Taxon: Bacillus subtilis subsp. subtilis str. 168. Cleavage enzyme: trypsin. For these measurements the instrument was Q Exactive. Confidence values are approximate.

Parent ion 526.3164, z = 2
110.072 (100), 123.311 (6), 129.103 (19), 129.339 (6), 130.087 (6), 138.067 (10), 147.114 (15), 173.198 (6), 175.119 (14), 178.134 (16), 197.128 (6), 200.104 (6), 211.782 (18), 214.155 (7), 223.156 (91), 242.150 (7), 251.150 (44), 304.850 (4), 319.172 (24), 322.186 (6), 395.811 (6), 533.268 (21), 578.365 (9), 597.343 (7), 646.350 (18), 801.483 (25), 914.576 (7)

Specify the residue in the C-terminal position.
That is lysine (K).

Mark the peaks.
y1 +K (147.114); y7 (801.483); y8 +I (914.576); b2 +HI (251.150); b5 +TIL (578.365); y1-H2O (129.103); y1-NH3 (130.087); a2 (223.156); int QA (200.104); int LQ-CO (214.155); int LQ (242.150); H immonium (110.072)

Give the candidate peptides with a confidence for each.
HITILQQAK (confidence 99%)

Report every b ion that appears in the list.
b2 and b5.